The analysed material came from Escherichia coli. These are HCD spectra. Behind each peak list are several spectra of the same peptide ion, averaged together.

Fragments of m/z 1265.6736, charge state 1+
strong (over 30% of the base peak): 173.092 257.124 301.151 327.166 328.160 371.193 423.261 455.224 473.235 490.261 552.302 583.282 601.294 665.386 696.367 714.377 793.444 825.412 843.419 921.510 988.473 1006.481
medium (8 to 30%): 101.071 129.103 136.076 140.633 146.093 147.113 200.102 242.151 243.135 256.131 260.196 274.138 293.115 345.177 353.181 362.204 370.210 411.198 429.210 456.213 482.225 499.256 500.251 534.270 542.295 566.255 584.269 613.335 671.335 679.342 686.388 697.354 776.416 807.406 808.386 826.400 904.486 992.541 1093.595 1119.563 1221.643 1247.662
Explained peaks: {"147.11": "y1", "260.20": "y2", "423.26": "y3", "552.30": "y4", "665.39": "y5", "793.44": "y6", "921.51": "y7", "992.54": "y8", "1093.60": "y9", "173.09": "b2", "274.14": "b3", "345.18": "b4", "473.24": "b5", "601.29": "b6", "714.38": "b7", "843.42": "b8", "1006.48": "b9", "1119.56": "b10", "129.10": "y1-H2O", "776.42": "y6-NH3", "455.22": "b5-H2O", "456.21": "b5-NH3", "583.28": "b6-H2O", "584.27": "b6-NH3", "696.37": "b7-H2O", "697.35": "b7-NH3", "825.41": "b8-H2O", "826.40": "b8-NH3", "988.47": "b9-H2O", "686.39": "a7", "1247.66": "parent-H2O", "200.10": "int. AQ", "242.15": "int. QL", "243.14": "int. LE", "257.12": "int. QQ", "293.12": "int. EY", "301.15": "int. TAQ", "328.16": "int. AQQ", "353.18": "int. QLE-H2O", "370.21": "int. QQL", "371.19": "int. QLE", "429.21": "int. TAQQ", "499.26": "int. QQLE", "101.07": "immonium Q", "136.08": "immonium Y"}
Matches:
1. TATAQQLEYLK, 0.99
Mods: none
Intensity explained: 80%
From protein: Adenine phosphoribosyltransferase (apt, P69503)
Organism: Escherichia coli